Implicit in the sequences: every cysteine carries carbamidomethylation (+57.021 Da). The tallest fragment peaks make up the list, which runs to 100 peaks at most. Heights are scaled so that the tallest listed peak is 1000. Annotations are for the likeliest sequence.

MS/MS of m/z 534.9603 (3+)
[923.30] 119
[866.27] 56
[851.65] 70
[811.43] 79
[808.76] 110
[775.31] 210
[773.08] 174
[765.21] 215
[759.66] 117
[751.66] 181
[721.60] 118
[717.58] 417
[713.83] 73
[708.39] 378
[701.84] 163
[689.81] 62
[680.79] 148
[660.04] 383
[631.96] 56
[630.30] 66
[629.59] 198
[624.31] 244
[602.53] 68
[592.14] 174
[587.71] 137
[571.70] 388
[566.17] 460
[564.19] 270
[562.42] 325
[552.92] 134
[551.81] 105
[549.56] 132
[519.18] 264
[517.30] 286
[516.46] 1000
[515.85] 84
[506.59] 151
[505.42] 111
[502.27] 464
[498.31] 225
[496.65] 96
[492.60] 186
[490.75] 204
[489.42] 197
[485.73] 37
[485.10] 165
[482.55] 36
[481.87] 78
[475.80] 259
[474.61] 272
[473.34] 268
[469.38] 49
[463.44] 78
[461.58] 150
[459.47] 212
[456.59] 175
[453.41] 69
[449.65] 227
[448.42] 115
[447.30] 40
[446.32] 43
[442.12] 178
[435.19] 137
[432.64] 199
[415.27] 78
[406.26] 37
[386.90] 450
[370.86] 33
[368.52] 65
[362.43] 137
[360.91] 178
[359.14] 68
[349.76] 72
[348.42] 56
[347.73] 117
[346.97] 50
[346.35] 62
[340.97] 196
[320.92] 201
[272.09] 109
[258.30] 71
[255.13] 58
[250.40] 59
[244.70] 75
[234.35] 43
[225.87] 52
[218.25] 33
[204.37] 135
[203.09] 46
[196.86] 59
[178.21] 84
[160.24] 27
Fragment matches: 717.58 = y6 | 516.46 = y10^2+ | 459.47 = b4 or y4-NH3
Likeliest peptide: ITEDLSGGILQDLTK
Match probability: 80%

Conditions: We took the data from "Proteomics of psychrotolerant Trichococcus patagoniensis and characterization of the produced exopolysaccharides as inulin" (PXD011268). Taxon: Trichococcus patagoniensis. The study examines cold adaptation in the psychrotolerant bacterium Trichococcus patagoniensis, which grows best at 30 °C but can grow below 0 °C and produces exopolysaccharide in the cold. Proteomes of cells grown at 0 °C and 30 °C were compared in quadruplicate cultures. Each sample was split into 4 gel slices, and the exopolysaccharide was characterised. Recorded for this sample: strain: DSM 18806T; material: cells; treatment: growth at 0 °C; extract: French press lysate, in-gel tryptic digest; fraction: gel slice d. Proteolysis was carried out with trypsin. Instrument: LTQ Orbitrap, CID. Fragment tolerance: 0.5 m/z.